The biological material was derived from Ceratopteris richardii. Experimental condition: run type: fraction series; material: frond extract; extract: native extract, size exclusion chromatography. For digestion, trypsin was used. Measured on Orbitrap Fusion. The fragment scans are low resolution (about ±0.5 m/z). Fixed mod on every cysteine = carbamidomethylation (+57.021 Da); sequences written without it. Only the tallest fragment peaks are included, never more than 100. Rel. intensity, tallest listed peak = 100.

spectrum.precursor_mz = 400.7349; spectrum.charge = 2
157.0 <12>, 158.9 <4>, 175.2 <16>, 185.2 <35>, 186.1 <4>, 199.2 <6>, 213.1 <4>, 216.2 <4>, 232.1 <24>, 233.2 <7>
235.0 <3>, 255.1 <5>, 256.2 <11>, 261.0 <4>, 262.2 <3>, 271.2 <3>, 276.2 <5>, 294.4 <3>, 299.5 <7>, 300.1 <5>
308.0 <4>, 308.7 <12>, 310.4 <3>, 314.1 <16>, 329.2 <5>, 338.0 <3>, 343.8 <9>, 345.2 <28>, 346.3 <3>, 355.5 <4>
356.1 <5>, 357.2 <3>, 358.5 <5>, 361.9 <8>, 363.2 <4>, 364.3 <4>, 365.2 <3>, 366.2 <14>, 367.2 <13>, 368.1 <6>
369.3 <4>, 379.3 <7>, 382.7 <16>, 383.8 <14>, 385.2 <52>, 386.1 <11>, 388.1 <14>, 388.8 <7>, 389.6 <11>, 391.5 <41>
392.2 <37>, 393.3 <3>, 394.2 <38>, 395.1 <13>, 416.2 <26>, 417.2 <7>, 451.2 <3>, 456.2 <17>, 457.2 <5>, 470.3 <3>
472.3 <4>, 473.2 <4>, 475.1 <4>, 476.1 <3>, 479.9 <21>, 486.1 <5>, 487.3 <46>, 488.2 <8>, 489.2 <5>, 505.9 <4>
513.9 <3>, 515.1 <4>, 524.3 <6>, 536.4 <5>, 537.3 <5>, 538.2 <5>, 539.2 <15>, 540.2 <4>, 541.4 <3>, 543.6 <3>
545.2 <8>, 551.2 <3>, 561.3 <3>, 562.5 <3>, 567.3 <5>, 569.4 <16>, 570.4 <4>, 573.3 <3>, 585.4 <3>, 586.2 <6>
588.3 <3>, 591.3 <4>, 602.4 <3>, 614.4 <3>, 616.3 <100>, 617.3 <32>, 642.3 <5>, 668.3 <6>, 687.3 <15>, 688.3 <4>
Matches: {"LAEAALGR": "near certain"}
Mods: none
Chemical formula: C34H61N11O11
Error: +0.1 ppm
Explained intensity: 51%
Backbone bonds with an ion: 7 of 7
Measured neutral mass: 799.455 Da
Labelled peaks: 157.0 = a2 or y1-H2O | 175.2 = y1 | 185.2 = b2 | 232.1 = y2 | 308.7 = y6²⁺ | 314.1 = b3 | 345.2 = y3 | 385.2 = b4 | 386.1 = b4 M+1 | 391.5 = prec-H2O²⁺ | 416.2 = y4 | 417.2 = y4 M+1 | 456.2 = b5 | 457.2 = b5 M+1 | 470.3 = y5-NH3 | 487.3 = y5 | 488.2 = y5 M+1 | 569.4 = b6 | 570.4 = b6 M+1 | 616.3 = y6 | 617.3 = y6 M+1 | 687.3 = y7 | 688.3 = y7 M+1